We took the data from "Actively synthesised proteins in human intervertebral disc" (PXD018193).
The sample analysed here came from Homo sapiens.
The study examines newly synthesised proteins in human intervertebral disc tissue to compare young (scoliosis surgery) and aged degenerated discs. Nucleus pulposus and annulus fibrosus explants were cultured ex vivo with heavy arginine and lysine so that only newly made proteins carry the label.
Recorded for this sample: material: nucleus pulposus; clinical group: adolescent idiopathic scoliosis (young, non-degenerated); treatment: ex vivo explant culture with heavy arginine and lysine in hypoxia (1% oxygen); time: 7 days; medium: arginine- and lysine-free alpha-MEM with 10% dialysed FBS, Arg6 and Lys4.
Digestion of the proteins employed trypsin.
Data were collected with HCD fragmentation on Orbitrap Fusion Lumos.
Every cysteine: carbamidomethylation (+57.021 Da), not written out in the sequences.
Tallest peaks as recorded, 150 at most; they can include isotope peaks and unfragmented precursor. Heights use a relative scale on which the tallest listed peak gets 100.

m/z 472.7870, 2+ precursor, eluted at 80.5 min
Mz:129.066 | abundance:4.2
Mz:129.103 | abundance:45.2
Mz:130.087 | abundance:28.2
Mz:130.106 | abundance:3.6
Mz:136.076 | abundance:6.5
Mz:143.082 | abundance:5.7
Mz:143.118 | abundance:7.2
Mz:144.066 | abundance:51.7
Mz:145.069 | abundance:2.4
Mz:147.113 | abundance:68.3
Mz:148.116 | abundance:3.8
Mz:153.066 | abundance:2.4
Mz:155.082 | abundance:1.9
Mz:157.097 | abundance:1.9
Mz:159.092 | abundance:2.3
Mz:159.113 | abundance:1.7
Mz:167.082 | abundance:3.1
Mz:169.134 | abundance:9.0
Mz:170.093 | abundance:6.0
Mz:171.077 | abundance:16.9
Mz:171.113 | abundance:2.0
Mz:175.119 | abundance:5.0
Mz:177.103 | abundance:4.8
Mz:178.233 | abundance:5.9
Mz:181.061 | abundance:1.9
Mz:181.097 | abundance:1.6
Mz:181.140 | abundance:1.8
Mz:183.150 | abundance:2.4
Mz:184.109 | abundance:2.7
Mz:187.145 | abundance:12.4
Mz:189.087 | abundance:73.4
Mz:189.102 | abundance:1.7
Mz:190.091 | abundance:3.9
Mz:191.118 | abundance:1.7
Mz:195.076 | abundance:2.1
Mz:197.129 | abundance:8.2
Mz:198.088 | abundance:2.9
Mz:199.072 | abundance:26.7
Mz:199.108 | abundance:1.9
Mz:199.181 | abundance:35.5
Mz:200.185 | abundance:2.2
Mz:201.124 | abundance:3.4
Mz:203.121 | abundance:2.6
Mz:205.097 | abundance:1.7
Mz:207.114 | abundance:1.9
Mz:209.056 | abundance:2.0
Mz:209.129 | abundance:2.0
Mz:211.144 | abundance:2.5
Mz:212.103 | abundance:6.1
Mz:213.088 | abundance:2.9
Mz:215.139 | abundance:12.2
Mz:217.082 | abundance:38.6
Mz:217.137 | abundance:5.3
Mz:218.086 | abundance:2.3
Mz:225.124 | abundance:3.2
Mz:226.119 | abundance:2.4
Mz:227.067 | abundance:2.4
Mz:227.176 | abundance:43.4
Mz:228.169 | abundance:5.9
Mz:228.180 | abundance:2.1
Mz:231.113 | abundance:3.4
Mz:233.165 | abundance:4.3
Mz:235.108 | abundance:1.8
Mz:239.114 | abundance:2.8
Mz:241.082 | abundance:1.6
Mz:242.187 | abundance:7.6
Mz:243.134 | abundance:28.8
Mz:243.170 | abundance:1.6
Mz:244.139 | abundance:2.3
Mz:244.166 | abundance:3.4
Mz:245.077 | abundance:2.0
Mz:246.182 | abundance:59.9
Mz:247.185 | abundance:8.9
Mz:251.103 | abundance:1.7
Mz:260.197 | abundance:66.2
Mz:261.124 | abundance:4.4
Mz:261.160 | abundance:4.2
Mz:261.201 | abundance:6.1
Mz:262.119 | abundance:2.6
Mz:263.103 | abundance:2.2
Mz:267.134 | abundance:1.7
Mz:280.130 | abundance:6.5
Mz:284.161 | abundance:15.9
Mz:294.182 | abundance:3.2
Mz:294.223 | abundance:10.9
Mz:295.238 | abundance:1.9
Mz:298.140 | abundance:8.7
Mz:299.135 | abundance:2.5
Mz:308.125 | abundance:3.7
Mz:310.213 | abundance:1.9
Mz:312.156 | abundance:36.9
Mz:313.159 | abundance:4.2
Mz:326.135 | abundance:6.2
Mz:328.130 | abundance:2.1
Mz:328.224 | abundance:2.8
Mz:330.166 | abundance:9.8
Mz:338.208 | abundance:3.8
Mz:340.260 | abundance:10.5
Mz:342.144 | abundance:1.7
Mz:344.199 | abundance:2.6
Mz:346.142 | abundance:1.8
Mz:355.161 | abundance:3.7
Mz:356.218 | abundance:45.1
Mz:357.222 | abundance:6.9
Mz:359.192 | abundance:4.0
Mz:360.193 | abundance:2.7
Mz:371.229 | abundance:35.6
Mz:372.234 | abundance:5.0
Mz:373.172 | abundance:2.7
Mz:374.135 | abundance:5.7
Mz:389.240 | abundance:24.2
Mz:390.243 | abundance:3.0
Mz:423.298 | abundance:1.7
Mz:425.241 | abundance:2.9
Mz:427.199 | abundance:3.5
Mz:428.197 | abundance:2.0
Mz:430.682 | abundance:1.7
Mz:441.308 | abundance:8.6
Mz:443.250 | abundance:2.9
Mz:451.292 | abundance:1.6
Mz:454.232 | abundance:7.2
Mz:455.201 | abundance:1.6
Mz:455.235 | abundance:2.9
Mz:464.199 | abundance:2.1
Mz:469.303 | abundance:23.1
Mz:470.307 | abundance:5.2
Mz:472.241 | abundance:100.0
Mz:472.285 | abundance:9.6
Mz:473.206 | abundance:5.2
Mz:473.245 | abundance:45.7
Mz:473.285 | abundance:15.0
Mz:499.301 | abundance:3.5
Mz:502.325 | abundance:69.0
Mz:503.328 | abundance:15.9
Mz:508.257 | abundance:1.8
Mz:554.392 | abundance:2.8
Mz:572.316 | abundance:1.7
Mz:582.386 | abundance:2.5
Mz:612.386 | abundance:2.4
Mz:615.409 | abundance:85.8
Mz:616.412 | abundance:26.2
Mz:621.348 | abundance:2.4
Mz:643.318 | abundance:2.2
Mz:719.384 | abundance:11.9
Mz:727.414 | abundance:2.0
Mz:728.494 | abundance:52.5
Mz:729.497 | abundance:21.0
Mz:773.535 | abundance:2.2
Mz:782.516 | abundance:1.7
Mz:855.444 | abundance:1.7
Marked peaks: no ion series assigned
Proposed sequence: no peptide assigned